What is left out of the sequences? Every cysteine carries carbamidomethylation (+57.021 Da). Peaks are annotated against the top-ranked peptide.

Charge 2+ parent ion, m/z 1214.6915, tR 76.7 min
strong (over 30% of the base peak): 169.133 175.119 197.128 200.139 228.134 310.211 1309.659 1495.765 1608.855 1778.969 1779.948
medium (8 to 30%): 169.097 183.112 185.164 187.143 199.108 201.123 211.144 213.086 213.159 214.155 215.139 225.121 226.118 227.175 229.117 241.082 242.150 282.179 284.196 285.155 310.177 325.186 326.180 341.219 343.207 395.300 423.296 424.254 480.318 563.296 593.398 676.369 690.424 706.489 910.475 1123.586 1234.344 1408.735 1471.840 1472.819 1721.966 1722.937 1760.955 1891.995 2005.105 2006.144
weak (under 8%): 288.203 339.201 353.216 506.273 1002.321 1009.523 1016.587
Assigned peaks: {"internal PA": 169.097, "internal PV-CO": 169.133, "y1": 175.119, "internal LS-H2O": 183.112, "internal VL-CO": 185.164, "internal PV": 197.128, "a2": 200.139, "internal LS": 201.123, "internal IP": 211.144, "internal VL": 213.159, "internal LL": 227.175, "b2": 228.134, "internal LLG": 284.196, "internal IPV": 310.211, "b3": 325.186, "y3-NH3": 326.180, "y3": 343.207, "internal IPVL": 423.296, "b4": 424.254, "internal PVLLG": 480.318, "y4": 506.273, "y5": 563.296, "internal PVLLGL": 593.398, "y6": 676.369, "b7-NH3": 690.424, "y8": 910.475, "y10": 1123.586, "y11": 1309.659, "y12": 1408.735, "y13": 1495.765, "y14": 1608.855, "y15": 1721.966, "y16-H2O": 1760.955, "y16": 1778.969, "y18": 2005.105}
Proposed peptides:
  NIPVLLGLLSVWNVSFLGYPAR (secure)
Modified residues: none
Precursor error: +0.3 ppm
Neutral mass: 2427.368 Da
Residues whose order the peaks leave open: N1-I2, N13-V14, S15-F16, P20-A21

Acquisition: The digesting enzyme was trypsin. The spectra were recorded with HCD fragmentation.